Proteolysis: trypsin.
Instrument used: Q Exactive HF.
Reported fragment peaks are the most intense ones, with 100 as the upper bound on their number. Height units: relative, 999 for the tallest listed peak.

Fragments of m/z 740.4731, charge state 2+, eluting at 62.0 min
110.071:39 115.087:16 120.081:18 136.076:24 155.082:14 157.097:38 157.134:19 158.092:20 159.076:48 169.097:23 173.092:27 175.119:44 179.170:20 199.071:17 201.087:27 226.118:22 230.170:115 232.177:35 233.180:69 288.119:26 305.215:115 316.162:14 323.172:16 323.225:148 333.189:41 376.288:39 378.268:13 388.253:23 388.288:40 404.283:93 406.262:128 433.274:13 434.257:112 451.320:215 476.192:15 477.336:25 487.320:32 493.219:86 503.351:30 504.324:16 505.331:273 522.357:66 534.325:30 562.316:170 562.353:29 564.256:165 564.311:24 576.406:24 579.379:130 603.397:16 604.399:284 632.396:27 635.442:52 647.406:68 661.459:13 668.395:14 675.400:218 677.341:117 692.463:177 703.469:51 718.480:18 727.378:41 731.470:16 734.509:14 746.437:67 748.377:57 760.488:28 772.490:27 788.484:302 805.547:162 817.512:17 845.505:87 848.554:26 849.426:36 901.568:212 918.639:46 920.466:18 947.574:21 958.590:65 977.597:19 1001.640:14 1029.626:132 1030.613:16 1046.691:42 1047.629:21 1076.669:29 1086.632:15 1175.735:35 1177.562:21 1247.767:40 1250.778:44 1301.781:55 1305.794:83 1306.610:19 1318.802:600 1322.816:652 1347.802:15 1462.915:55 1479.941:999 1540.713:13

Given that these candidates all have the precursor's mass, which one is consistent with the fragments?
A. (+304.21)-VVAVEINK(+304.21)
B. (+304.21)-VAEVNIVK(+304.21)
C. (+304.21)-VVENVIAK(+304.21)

It's C: (+304.21)-VVENVIAK(+304.21). Compare the matched b and y ions: 6 for A, 4 for B and 14 for C.

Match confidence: 0.95
Explained peaks: 305.22 (cleaved tag); 376.29 (a1); 404.28 (b1); 451.32 (y1); 503.35 (b2); 505.33 (y2-NH3); 522.36 (y2); 604.40 (a3); 632.40 (b3); 635.44 (y3); 731.47 (precursor-H2O++); 734.51 (y4); 746.44 (b4); 817.51 (a5); 845.51 (b5); 848.55 (y5); 958.59 (b6); 977.60 (y6); 1029.63 (b7); 1076.67 (y7); 1479.94 (precursor)
Probably co-isolated: (+304.21)-EQILLQK(+304.21)/2 at m/z 740.47, with 562.32 (b2); 579.38 (y2); 675.40 (b3); 692.46 (y3); 788.48 (b4); 805.55 (y4); 901.57 (b5); 1046.69 (y6)